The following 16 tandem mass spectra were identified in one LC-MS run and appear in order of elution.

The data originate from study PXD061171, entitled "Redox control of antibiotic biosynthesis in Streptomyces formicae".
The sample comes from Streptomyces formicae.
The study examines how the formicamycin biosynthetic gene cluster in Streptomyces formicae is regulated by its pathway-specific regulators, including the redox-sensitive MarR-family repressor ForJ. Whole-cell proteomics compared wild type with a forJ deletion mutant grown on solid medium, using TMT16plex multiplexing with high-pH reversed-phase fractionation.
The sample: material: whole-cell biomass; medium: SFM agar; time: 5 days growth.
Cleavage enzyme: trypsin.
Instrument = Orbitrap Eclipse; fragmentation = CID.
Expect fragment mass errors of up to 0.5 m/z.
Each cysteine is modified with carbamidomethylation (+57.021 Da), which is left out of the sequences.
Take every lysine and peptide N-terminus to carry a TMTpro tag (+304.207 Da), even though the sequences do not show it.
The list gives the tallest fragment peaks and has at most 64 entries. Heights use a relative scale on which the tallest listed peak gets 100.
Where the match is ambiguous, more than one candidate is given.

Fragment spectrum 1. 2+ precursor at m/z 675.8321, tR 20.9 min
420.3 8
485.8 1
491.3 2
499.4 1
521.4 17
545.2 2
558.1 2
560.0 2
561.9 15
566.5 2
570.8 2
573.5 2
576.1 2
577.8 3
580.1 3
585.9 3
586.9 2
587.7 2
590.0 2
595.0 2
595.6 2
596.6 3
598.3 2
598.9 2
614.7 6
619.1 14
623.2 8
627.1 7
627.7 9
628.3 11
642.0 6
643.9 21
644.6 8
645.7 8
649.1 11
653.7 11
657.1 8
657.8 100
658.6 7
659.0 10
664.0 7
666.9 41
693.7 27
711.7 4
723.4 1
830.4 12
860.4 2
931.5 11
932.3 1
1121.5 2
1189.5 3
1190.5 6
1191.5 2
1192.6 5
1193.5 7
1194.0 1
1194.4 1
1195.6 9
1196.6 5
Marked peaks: 420.3 [b(1)]; 491.3 [b(2)]; 521.4 [y(5)]; 628.3 [b(3)]; 666.9 [p-18(2+)]; 830.4 [b(5)]; 860.4 [y(8)]; 931.5 [y(9)]; 932.3 [y(9) isotope]
Best match: DAHSDSATSR - 0.98
Modified residues: only the fixed ones | Error: +0.0 ppm

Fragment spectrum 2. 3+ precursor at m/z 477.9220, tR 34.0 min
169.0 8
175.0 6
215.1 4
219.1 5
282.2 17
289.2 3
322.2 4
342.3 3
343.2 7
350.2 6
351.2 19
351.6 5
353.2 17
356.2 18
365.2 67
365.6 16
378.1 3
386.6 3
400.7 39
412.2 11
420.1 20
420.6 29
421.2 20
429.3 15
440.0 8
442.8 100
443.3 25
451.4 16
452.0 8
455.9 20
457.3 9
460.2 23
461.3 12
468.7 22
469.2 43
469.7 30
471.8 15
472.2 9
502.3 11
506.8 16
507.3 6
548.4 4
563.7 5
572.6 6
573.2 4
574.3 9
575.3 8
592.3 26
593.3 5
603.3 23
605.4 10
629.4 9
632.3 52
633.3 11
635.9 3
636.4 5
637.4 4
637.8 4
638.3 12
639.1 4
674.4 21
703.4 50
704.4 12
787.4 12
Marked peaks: 175.0 [y(1)]; 365.2 [b(4)(2+)]; 400.7 [b(5)(2+)]; 420.1 [b(1)]; 429.3 [b(6)(2+) or y(4)-17]; 472.2 [p-18(3+)]; 506.8 [y(10)(2+)]; 574.3 [b(3)-18]; 592.3 [b(3)]; 593.3 [b(3) isotope]; 629.4 [b(10)(2+)]; 632.3 [y(6)]; 633.3 [y(6) isotope]; 703.4 [y(7)]; 704.4 [y(7) isotope]
Best match: DATHAGESAIR - 0.99
Modified residues: only the fixed ones | Error: +0.2 ppm

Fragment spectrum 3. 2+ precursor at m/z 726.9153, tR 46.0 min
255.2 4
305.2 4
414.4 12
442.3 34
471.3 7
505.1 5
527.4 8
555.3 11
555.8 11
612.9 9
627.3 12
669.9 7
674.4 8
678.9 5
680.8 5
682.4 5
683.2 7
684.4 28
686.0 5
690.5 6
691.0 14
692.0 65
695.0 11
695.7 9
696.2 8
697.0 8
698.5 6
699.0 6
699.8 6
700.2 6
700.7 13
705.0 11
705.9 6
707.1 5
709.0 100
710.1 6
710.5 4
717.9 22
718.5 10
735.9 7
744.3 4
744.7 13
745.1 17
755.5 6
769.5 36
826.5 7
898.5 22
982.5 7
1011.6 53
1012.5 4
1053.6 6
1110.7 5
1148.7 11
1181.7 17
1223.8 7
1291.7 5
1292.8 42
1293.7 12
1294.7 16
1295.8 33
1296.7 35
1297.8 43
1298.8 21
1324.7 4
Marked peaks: 255.2 [y(2)-17]; 414.4 [a(1)]; 442.3 [b(1)]; 471.3 [y(5)]; 527.4 [a(2)]; 555.3 [b(2)]; 555.8 [b(9)(2+)]; 627.3 [y(7)]; 684.4 [b(3)]; 698.5 [y(8)]; 717.9 [p-18(2+)]; 755.5 [b(4)]; 769.5 [y(9)]; 826.5 [b(5)]; 898.5 [y(10)]; 982.5 [b(7)]; 1011.6 [y(11)]; 1012.5 [y(11) isotope]; 1053.6 [b(8)]; 1110.7 [b(9)]; 1181.7 [b(10)]
Best match: HLEAAGVAGAPR - 0.99
Modified residues: only the fixed ones | Error: -0.6 ppm

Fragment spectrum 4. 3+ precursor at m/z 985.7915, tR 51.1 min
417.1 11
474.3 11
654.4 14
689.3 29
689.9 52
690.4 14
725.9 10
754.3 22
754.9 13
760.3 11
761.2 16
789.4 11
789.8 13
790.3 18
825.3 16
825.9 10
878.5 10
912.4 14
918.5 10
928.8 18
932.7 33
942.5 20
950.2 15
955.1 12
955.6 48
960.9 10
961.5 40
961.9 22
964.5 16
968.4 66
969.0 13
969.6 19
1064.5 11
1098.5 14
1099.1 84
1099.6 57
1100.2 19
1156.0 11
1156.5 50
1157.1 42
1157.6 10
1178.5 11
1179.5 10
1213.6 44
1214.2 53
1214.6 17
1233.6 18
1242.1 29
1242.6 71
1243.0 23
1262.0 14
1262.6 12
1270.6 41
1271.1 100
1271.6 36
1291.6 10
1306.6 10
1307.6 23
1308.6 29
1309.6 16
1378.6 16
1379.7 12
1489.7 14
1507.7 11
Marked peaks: 417.1 [y(4)]; 474.3 [y(5)]; 754.3 [b(12)(2+)]; 760.3 [y(8)]; 789.4 [b(13)(2+)]; 790.3 [y(13)(2+)]; 825.3 [y(14)(2+) or b(14)(2+)]; 964.5 [a(7)]; 1098.5 [b(16)(2+)]; 1156.5 [b(17)(2+)]; 1178.5 [b(9)]; 1179.5 [b(9) isotope]; 1242.1 [b(19)(2+)]; 1270.6 [b(20)(2+)]; 1306.6 [b(10)]; 1307.6 [y(10)]; 1378.6 [y(11)]; 1379.7 [y(11) isotope]
Best match: GETVDADADQAEAADKDNGGPDEG - 0.90
Modified residues: only the fixed ones | Error: +0.6 ppm

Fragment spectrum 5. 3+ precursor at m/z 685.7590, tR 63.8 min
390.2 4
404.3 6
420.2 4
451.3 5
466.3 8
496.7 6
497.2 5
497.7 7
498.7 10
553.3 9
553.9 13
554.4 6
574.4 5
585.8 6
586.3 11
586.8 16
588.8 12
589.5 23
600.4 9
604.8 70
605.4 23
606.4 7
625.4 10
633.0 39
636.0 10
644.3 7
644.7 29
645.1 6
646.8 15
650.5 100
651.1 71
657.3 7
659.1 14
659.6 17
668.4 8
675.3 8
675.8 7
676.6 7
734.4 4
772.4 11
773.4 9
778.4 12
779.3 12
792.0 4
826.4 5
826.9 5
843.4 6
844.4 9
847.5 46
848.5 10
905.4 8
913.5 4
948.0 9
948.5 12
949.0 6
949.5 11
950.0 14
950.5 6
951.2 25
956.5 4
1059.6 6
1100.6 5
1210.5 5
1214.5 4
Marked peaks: 404.3 [b(1)]; 451.3 [y(1)]; 604.8 [y(5)(2+)]; 675.3 [b(4)]; 826.4 [y(10)(2+)]; 847.5 [b(6)]; 848.5 [b(6) isotope]; 1059.6 [b(8)]
Best match: VTAVGDPDKLK - 0.90
Modified residues: only the fixed ones | Error: -0.3 ppm

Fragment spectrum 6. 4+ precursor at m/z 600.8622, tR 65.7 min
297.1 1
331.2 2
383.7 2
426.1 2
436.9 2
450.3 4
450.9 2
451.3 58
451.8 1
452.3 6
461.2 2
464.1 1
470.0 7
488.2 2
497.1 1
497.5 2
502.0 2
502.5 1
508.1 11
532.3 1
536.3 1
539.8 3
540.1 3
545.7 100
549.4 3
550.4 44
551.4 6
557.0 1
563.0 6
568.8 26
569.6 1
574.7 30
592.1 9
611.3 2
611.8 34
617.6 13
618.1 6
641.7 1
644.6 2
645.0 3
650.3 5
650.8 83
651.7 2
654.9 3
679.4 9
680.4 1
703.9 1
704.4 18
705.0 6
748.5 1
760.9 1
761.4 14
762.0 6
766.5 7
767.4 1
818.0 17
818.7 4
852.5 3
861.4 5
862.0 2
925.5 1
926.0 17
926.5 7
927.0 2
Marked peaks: 451.3 [y(1)]; 550.4 [y(2)]; 551.4 [y(2) isotope]; 654.9 [b(7)(2+)]; 679.4 [y(3)]; 680.4 [y(3) isotope]; 704.4 [b(8)(2+)]; 761.4 [b(9)(2+)]; 766.5 [y(4)]; 767.4 [y(4) isotope]; 818.0 [b(10)(2+)]; 926.0 [b(12)(2+)]
Best match: KLASENGVNLSEVK - 0.99
Modified residues: only the fixed ones | Error: -0.4 ppm

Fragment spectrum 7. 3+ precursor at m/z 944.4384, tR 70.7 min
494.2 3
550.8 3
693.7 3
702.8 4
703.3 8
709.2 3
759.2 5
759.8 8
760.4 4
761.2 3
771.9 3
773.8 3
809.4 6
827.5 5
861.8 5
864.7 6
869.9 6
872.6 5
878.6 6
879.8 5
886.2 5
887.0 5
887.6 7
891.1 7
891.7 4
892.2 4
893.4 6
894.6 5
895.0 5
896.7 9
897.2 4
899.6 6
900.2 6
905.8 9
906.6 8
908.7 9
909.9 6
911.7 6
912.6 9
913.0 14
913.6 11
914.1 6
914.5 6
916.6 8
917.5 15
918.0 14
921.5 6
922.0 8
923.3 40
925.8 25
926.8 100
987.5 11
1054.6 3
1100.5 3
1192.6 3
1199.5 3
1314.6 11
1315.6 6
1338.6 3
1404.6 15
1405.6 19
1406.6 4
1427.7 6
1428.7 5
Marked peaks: 872.6 [b(5)]; 923.3 [y(16)(2+)]; 987.5 [b(6)]; 1054.6 [b(16)(2+)]; 1100.5 [b(7)]; 1192.6 [y(10)]; 1199.5 [b(8)]; 1314.6 [b(9)]; 1315.6 [b(9) isotope]; 1404.6 [y(12)]; 1427.7 [b(10)]; 1428.7 [b(10) isotope]
Best match: M[Oxidation]GEAYDIVDIPDTHTEAADEYR - 0.90
Modified residues: oxidation on M1 | Error: +0.2 ppm

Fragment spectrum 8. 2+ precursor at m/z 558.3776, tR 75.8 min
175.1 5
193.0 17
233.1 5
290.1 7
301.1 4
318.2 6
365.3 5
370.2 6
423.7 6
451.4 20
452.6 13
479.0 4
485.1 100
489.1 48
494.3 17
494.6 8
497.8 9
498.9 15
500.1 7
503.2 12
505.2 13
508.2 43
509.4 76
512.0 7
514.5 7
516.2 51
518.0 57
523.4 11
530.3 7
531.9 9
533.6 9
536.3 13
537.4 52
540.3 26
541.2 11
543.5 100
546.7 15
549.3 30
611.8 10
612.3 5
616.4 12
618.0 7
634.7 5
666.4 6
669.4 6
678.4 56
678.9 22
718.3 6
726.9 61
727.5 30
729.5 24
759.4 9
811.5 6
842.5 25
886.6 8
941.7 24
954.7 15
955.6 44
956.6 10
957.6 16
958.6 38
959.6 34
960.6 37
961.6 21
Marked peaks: 175.1 [y(1)]; 370.2 [y(3)-17]; 503.2 [b(2)]; 549.3 [p-18(2+)]; 616.4 [b(3)]; 729.5 [b(4)]; 842.5 [b(5)]; 941.7 [b(6)]
Best match: PTLILVR - 0.90
Modified residues: only the fixed ones | Error: +0.7 ppm

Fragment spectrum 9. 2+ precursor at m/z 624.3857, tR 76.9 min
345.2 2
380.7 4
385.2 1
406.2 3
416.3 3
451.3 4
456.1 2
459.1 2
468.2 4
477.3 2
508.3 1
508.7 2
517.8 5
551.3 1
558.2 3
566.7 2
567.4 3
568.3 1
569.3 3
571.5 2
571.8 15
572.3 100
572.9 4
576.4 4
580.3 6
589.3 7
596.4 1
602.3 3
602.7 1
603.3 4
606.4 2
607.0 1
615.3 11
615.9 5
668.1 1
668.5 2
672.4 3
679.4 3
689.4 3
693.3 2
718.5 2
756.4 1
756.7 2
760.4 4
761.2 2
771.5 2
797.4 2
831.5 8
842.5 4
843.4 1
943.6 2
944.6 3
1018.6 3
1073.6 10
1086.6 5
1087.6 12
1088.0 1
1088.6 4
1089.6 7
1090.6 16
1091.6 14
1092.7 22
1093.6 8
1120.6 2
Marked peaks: 406.2 [b(1)]; 477.3 [b(2)]; 576.4 [b(3)]; 615.3 [p-18(2+)]; 672.4 [y(6)]; 689.4 [b(4)]; 760.4 [b(5)]; 761.2 [b(5) isotope]; 831.5 [b(6)]; 842.5 [y(8)]; 843.4 [y(8) isotope]; 944.6 [b(7)]; 1073.6 [b(8)]
Best match: TAVLAALER - 0.90
Modified residues: only the fixed ones | Error: -0.1 ppm

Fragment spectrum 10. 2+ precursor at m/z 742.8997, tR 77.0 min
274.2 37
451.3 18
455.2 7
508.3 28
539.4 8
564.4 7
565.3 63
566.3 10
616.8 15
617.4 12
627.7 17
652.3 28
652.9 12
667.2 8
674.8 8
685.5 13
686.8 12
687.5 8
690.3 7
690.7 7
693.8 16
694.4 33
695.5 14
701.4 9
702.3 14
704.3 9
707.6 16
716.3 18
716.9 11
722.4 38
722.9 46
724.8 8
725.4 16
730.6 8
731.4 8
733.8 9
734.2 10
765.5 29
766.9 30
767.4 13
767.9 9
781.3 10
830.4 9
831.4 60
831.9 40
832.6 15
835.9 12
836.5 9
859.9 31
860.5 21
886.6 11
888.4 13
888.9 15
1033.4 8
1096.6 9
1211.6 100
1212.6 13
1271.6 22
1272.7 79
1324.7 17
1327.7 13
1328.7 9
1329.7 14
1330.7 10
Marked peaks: 274.2 [y(2)]; 539.4 [b(2)]; 617.4 [y(5)]; 652.3 [b(3)]; 704.3 [y(6)]; 734.2 [p-18(2+)]; 781.3 [b(4)]; 1033.4 [y(9)]; 1096.6 [b(7)]; 1211.6 [b(8)]; 1212.6 [b(8) isotope]
Best match: FSLESVEDVR - 0.99
Modified residues: only the fixed ones | Error: +0.4 ppm

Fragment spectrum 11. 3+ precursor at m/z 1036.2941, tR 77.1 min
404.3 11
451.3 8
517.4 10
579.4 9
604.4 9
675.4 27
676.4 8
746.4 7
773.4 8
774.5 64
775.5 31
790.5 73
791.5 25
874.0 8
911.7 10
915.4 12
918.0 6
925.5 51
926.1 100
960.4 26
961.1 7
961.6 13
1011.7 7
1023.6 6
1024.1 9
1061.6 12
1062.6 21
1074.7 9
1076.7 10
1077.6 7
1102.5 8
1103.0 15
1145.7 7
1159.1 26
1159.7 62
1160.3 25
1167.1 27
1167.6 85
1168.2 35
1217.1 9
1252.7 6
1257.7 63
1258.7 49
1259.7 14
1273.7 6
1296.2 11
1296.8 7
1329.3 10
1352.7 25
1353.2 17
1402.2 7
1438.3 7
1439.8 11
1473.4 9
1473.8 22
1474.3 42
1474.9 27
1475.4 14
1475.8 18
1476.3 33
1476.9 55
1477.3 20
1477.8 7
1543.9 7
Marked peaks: 404.3 [b(1)]; 451.3 [y(1)]; 517.4 [b(2)]; 579.4 [y(2)]; 604.4 [b(3)]; 675.4 [b(4) or y(3)-18]; 773.4 [y(4)-17]; 774.5 [b(5)]; 775.5 [b(5) isotope]; 790.5 [y(4)]; 791.5 [y(4) isotope]; 874.0 [y(11)(2+)]; 918.0 [y(12)(2+)]; 925.5 [b(13)(2+)]; 960.4 [y(6)]; 961.1 [y(13)(2+)]; 1011.7 [y(14)(2+)]; 1024.1 [b(15)(2+)]; 1061.6 [y(7)]; 1062.6 [y(15)(2+)]; 1103.0 [b(17)(2+)]; 1159.7 [b(18)(2+)]; 1167.6 [y(17)(2+)]; 1217.1 [y(18)(2+)]; 1252.7 [y(19)(2+)]; 1257.7 [y(9)]; 1258.7 [y(9) isotope]; 1273.7 [b(10)]; 1296.2 [y(20)(2+)]; 1329.3 [b(21)(2+)]; 1352.7 [y(21)(2+)]
Best match: VLSAVPITTSSGKPVTGLPNQK - 0.99
Modified residues: only the fixed ones | Error: +0.7 ppm

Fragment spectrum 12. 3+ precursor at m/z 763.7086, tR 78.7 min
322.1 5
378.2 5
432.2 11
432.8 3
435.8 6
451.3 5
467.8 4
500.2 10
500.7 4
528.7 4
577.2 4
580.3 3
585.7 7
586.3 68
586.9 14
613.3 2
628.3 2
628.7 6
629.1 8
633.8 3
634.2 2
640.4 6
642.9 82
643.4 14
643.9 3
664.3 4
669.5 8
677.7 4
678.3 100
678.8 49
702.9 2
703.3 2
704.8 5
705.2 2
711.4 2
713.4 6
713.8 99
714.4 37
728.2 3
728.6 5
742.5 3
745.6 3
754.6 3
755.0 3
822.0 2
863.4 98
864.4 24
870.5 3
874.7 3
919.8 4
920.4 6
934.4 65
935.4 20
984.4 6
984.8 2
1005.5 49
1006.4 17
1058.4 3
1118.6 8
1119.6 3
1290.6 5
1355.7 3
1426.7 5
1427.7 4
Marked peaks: 322.1 [y(2)]; 432.2 [y(6)(2+)]; 435.8 [b(5)(2+)]; 451.3 [y(3)]; 467.8 [y(7)(2+)]; 500.2 [b(6)(2+)]; 528.7 [b(7)(2+)]; 580.3 [y(4)]; 586.3 [b(8)(2+)]; 633.8 [b(9)-18(2+)]; 640.4 [b(3)]; 642.9 [b(9)(2+)]; 678.3 [b(10)(2+)]; 713.8 [b(11)(2+)]; 863.4 [y(6)]; 864.4 [y(6) isotope]; 870.5 [b(5)]; 919.8 [b(14)(2+)]; 934.4 [y(7)]; 935.4 [y(7) isotope]; 984.4 [b(15)(2+)]; 1005.5 [y(8)]; 1006.4 [y(8) isotope]; 1118.6 [y(9)]; 1119.6 [y(9) isotope]; 1290.6 [y(11)]; 1355.7 [b(10)]; 1426.7 [b(11)]; 1427.7 [b(11) isotope]
Best match: HVVDDEGDLAAPWEEFR - 0.99
Modified residues: only the fixed ones | Error: +0.2 ppm

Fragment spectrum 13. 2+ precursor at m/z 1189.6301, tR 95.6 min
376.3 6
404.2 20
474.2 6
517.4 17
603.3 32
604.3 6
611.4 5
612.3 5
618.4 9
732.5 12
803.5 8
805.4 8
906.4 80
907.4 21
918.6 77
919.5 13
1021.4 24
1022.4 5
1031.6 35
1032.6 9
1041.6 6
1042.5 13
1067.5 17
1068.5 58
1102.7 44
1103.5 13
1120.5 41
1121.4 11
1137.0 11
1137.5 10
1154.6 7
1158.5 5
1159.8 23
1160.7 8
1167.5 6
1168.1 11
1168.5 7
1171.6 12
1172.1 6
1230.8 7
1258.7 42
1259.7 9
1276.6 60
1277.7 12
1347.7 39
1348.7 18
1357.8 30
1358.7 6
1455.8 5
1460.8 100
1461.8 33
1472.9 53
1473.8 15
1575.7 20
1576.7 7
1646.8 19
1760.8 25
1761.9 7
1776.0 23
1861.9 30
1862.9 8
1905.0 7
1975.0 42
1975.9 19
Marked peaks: 376.3 [a(1)]; 404.2 [b(1)]; 474.2 [y(3)]; 517.4 [b(2)]; 603.3 [y(4)]; 604.3 [y(4) isotope]; 618.4 [b(3)]; 732.5 [b(4)]; 803.5 [b(5)]; 805.4 [y(6)]; 906.4 [y(7)]; 907.4 [y(7) isotope]; 918.6 [b(6)]; 919.5 [b(6) isotope]; 1021.4 [y(8)]; 1022.4 [y(8) isotope]; 1031.6 [b(7)]; 1032.6 [b(7) isotope]; 1102.7 [b(8)]; 1120.5 [y(9)]; 1121.4 [y(9) isotope]; 1159.8 [b(9)]; 1160.7 [b(9) isotope]; 1230.8 [a(10)]; 1258.7 [b(10)]; 1259.7 [b(10) isotope]; 1276.6 [y(11)]; 1277.7 [y(11) isotope]; 1347.7 [y(12)]; 1348.7 [y(12) isotope]; 1357.8 [b(11)]; 1358.7 [b(11) isotope]; 1455.8 [b(12)-17]; 1460.8 [y(13)]; 1461.8 [y(13) isotope]; 1472.9 [b(12)]; 1473.8 [b(12) isotope]; 1575.7 [y(14)]; 1576.7 [y(14) isotope]; 1646.8 [y(15)]; 1760.8 [y(16)]; 1761.9 [y(16) isotope]; 1776.0 [b(15)]; 1861.9 [y(17)]; 1862.9 [y(17) isotope]; 1905.0 [b(16)]; 1975.0 [y(18)]; 1975.9 [y(18) isotope]
Best match: VLTNADLAGVVDTSDEWIR - 0.99
Modified residues: only the fixed ones | Error: +0.3 ppm

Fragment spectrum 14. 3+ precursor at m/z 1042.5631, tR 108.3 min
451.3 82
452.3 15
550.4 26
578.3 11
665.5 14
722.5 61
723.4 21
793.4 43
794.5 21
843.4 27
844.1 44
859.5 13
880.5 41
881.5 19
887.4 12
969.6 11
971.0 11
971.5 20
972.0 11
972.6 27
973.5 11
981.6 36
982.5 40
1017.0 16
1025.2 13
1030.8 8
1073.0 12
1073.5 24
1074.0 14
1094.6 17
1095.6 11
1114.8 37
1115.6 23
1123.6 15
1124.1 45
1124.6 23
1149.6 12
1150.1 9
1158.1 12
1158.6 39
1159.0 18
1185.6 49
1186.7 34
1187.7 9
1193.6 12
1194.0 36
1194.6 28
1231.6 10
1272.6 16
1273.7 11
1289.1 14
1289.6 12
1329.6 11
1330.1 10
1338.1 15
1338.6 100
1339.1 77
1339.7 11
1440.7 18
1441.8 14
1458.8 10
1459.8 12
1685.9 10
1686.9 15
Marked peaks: 451.3 [y(1)]; 452.3 [y(1) isotope]; 550.4 [y(2)]; 578.3 [b(3)]; 665.5 [y(3)]; 722.5 [y(4)]; 723.4 [y(4) isotope]; 793.4 [y(5)]; 794.5 [y(5) isotope]; 843.4 [b(14)(2+)]; 859.5 [b(6)]; 880.5 [y(6)]; 881.5 [y(6) isotope]; 971.5 [y(15)(2+)]; 972.6 [b(7)]; 973.5 [b(7) isotope]; 981.6 [y(7)]; 1073.0 [b(18)(2+)]; 1094.6 [y(8)]; 1095.6 [y(8) isotope]; 1114.8 [b(9) or b(19)-18(2+)]; 1124.1 [b(19)(2+)]; 1158.1 [b(20)-18(2+)]; 1185.6 [b(10)]; 1186.7 [b(10) isotope]; 1193.6 [y(9) or b(21)-18(2+)]; 1272.6 [b(11)]; 1273.7 [b(11) isotope]; 1289.1 [b(23)(2+)]; 1338.6 [b(24)(2+)]; 1440.7 [y(11)]; 1441.8 [y(11) isotope]; 1458.8 [b(12)]; 1685.9 [b(14)]
Best match: ASDPALLAAASWNLSCVLTSAGDVK - 0.99
Modified residues: only the fixed ones | Error: -1.6 ppm

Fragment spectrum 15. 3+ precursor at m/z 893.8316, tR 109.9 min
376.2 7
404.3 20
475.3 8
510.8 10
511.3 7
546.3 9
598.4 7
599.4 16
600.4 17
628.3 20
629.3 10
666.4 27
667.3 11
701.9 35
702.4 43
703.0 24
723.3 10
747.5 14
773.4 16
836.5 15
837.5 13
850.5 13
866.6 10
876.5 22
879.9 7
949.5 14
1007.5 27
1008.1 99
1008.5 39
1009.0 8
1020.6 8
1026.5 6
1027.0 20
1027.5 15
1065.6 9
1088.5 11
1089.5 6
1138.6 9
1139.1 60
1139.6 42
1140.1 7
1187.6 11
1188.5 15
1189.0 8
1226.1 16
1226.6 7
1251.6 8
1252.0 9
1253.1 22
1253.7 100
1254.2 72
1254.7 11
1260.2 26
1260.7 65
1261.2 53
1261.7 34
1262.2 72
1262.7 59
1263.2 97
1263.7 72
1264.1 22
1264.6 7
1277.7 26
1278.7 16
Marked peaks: 376.2 [a(1)]; 404.3 [b(1)]; 475.3 [b(6)(2+)]; 628.3 [y(6)]; 629.3 [y(6) isotope]; 666.4 [b(3)]; 667.3 [b(3) isotope]; 701.9 [y(13)(2+)]; 723.3 [b(4)]; 836.5 [b(5)]; 949.5 [b(6)]; 1008.1 [y(20)(2+)]; 1020.6 [b(7)]; 1027.0 [b(17)(2+)]; 1088.5 [y(10)-17]; 1089.5 [y(10)-17 isotope]; 1138.6 [y(22)(2+)]; 1139.6 [b(20)(2+)]; 1253.7 [b(22)(2+)]; 1277.7 [b(10)]; 1278.7 [b(10) isotope]
Best match: VFDGLLAAADVVVTGYRPGALDR - 0.90
Modified residues: only the fixed ones | Error: +0.5 ppm

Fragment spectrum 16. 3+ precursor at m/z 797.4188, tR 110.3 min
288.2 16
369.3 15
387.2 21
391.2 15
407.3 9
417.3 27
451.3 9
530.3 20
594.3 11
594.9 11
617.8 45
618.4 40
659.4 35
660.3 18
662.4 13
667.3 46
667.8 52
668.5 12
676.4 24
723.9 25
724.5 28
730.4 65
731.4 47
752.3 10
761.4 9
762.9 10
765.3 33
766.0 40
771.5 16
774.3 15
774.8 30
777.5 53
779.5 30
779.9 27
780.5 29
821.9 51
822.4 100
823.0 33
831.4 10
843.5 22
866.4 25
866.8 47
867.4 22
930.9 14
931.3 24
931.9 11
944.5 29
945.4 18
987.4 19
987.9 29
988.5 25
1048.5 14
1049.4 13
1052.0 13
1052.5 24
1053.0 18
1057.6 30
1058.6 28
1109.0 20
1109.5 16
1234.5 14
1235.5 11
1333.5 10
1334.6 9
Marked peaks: 288.2 [y(2)]; 417.3 [y(3)]; 530.3 [y(4)]; 659.4 [y(5)]; 660.3 [y(5) isotope]; 667.3 [b(9)(2+)]; 723.9 [b(10)(2+)]; 730.4 [y(6)]; 765.3 [b(4)]; 774.8 [b(11)(2+)]; 821.9 [b(12)-18(2+)]; 843.5 [y(7)]; 866.8 [b(13)(2+)]; 930.9 [b(14)(2+)]; 944.5 [y(8)]; 945.4 [y(8) isotope]; 987.4 [b(15)(2+)]; 1048.5 [b(7)]; 1052.5 [b(16)(2+)]; 1057.6 [y(9)]; 1109.0 [b(17)(2+)]; 1234.5 [b(8)]; 1235.5 [b(8) isotope]; 1333.5 [b(9)]; 1334.6 [b(9) isotope]
Best match: EESDPEGWVLTLAELELR - 0.99
Modified residues: only the fixed ones | Error: +0.3 ppm